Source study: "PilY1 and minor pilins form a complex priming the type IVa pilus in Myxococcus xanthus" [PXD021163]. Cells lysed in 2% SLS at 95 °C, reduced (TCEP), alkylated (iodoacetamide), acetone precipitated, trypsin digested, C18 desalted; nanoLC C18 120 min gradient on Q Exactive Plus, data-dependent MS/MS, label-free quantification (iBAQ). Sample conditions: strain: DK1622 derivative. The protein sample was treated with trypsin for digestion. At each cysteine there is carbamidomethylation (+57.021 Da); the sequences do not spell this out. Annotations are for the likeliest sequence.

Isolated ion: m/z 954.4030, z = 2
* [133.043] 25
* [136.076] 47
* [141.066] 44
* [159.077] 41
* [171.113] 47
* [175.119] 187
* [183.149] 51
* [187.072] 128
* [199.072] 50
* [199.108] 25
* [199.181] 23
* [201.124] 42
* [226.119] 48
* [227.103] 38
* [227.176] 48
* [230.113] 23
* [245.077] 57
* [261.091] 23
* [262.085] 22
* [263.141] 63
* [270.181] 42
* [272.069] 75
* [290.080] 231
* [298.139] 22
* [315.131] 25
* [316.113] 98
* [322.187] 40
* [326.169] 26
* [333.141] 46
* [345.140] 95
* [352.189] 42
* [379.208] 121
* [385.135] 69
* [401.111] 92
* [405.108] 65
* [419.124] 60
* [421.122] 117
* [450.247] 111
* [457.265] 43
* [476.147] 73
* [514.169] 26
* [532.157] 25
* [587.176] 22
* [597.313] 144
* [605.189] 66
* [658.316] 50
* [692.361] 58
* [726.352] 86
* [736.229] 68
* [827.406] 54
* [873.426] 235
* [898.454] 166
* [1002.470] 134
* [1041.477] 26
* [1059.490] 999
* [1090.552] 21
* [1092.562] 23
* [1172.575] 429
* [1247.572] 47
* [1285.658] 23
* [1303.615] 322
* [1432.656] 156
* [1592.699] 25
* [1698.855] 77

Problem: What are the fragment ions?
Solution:
- 175.119: y1 +R
- 322.187: y2 +F
- 379.208: y3 +G
- 450.247: y4 +A
- 597.313: y5 +F
- 726.352: y6 +E
- 873.426: y7 +F
- 1002.470: y8 +E
- 1059.490: y9 +G
- 1172.575: y10 +L
- 1303.615: y11 +M
- 1432.656: y12 +E
- 1592.699: y13 +C
- 187.072: b2 +AD
- 316.113: b3 +E
- 476.147: b4 +C
- 605.189: b5 +E
- 736.229: b6 +M
- 1041.477: y9-H2O
- 587.176: b5-H2O
- 159.077: a2
- 171.113: LG internal
- 245.077: DE internal
- 261.091: EM internal
- 262.085: EC-CO internal
- 272.069: EC-H2O internal
- 290.080: EC internal
- 401.111: ECE-H2O internal
- 405.108: DEC internal
- 419.124: ECE internal
- 421.122: CEM internal
- 133.043: Imm-C(cam)

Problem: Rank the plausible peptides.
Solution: {"ADECEMLGEFEFAGFR": "almost certain, 99%"}

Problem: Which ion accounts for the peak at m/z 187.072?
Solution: The peak at m/z 187.072 is b2: the first 2 residues (AD), charge 1+.

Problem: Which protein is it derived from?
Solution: Chaperone protein DnaK (MXAN_2747, Q1D8Q9), residues 446 to 461.

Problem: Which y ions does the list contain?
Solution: y1, y2, y3, y4, y5, y6, y7, y8, y9, y10, y11, y12 and y13.

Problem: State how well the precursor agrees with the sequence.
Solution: By calculation the m/z is 954.4006, which means an error of +2.5 ppm.